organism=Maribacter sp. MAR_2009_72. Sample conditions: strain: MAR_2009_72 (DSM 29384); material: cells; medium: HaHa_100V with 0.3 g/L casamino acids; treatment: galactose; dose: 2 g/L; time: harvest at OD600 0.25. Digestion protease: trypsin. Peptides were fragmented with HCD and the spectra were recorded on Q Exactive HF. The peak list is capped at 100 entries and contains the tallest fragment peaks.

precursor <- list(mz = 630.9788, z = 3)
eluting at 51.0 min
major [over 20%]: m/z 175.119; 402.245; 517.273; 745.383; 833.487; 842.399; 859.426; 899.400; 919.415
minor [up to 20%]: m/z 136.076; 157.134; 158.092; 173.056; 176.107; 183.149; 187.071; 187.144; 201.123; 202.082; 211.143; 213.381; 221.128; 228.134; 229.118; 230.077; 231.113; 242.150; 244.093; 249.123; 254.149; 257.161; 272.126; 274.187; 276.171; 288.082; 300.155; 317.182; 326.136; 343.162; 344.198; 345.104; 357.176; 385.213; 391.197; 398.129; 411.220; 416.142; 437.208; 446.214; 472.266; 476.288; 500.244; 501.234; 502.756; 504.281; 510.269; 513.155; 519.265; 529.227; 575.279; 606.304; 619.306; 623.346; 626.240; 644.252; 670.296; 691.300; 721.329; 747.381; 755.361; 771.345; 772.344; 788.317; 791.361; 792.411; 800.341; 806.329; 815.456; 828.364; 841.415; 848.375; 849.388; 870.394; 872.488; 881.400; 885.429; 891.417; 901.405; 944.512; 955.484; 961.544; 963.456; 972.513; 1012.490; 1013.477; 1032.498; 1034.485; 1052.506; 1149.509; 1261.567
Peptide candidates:
1. FKDIN[+0.9840]GDGAINDLDQVR - 99%
Monoisotopic mass: 1889.9119 Da | Matched intensity: 59% | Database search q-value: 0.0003 | Precursor neutral mass: 1889.915 Da | Residues whose order the peaks leave open: F1-K2, G6-D7
Marked peaks: 175.119 y1, 274.187 y2, 402.245 y3, 517.273 y4, 745.383 y6, 859.426 y7, 972.513 y8, 276.171 b2, 391.197 b3, 504.281 b4, 619.306 b5, 791.361 b7, 848.375 b8, 919.415 b9, 1032.498 b10, 1261.567 b12, 158.092 y1-NH3, 257.161 y2-NH3, 500.244 y4-NH3, 841.415 y7-H2O, 842.399 y7-NH3, 955.484 y8-NH3, 901.405 b9-H2O, 476.288 a4, 891.417 a9, 173.056 int. N[+0.9840]G, 201.123 int. DI-CO, 202.082 int. ND-CO, 228.134 int. IN, 229.118 int. DI, 230.077 int. ND, 242.150 int. GAI, 244.093 int. DQ, 288.082 int. N[+0.9840]GD, 343.162 int. IND, 345.104 int. N[+0.9840]GDG, 357.176 int. LDQ